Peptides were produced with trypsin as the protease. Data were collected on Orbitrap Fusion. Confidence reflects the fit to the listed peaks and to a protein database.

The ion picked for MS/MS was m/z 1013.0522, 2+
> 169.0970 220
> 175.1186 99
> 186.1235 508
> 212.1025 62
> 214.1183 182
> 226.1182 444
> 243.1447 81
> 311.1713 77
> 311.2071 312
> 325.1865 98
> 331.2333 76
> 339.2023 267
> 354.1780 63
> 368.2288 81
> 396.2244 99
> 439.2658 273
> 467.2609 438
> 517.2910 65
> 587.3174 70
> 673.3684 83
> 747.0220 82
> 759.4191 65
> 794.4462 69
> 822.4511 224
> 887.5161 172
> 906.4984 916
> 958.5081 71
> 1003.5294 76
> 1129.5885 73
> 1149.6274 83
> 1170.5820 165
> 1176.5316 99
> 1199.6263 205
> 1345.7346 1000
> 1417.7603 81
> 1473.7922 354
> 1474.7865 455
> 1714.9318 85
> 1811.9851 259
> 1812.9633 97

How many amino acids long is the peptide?
Residue count: 20.

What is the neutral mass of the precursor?
Using (m/z − 1.00728) × 2, the mass is 2024.090 Da.

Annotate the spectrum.
169.0970 = internal PA | 186.1235 = a(2) | 214.1183 = b(2) | 226.1182 = internal PAG | 311.1713 = b(3) | 325.1865 = internal VPAG | 331.2333 = y(3) | 339.2023 = internal PAGL | 396.2244 = internal PAGLG | 467.2609 = internal PAGLGA | 517.2910 = y(5) | 587.3174 = internal PVFDK | 673.3684 = y(12) 2+ | 759.4191 = y(7) | 822.4511 = y(16) 2+ | 887.5161 = y(8) | 906.4984 = y(18) 2+ | 1345.7346 = y(12) | 1473.7922 = y(14) | 1474.7865 = y(14) 13C | 1714.9318 = y(17) | 1811.9851 = y(18)

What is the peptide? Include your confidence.
  NVPAGLGAPVFDKLEADLAK - 99%

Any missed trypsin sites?
1, after K13.

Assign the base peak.
Ion y(12) is the peak at m/z 1345.7346: the last 12 residues (PVFDKLEADLAK), charge 1+.

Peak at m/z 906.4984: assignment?
m/z 906.4984 is labelled y(18) 2+, which refers to the last 18 residues (PAGLGAPVFDKLEADLAK), charge 2+.